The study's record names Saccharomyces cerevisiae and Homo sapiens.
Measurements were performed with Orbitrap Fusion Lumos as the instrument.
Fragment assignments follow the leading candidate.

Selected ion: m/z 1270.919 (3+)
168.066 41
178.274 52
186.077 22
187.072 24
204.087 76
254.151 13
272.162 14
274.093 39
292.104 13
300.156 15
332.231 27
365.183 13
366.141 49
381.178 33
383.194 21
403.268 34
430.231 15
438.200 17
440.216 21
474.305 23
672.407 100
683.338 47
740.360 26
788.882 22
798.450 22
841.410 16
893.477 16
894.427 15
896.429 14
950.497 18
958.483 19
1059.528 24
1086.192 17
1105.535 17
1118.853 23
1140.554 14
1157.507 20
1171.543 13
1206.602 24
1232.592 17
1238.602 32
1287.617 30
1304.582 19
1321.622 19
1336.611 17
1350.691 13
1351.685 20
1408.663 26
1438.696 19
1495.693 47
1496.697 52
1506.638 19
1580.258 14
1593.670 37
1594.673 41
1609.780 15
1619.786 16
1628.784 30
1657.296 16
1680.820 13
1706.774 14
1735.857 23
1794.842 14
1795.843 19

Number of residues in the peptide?
A total of 38 residues.

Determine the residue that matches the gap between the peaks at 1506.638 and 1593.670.
Delta = 87.032; match: serine (S) (residue mass 87.032).

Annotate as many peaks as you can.
672.407 is y7 | 1496.697 is y15-H3PO4+i | 1495.693 is y15-H3PO4 | 1594.673 is y15+i | 1593.670 is y15 | 403.268 is y4 | 381.178 is internal PPAD | 1238.602 is y25-H3PO4(2+) | 332.231 is y3 | 1408.663 is y14-H3PO4 | 1206.602 is y12-H3PO4 | 1059.528 is y11-H3PO4 | 187.072 is b2 | 474.305 is y5 | 798.450 is y9-H3PO4 | 440.216 is b5-H2O | 383.194 is b4-H2O | 1157.507 is y11 | 1351.685 is b14+i | 1506.638 is y14 | 1321.622 is y13-H3PO4 | 1304.582 is y12 | 958.483 is y10-H3PO4 | 1795.843 is y18-H3PO4+i | 1619.786 is b17 | 300.156 is b3 | 894.427 is b19-H2O(2+) | 1140.554 is b12 | 1794.842 is y18-H3PO4 | 272.162 is a3 | 896.429 is y9 | 1350.691 is b14

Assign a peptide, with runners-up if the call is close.
EGITGPPADSSKPIGPDDAIDALSSDFTC(cam)GS(ph)PTAAGKK (high, 98%)

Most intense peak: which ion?
The ion y7 gives the peak at m/z 672.407; it corresponds to the last 7 residues (PTAAGKK), charge 1+.

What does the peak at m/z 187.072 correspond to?
At m/z 187.072 the ion is b2, which denotes the first 2 residues (EG), charge 1+.

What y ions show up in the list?
y3, y4, y5, y7, y9, y11, y12, y14 and y15.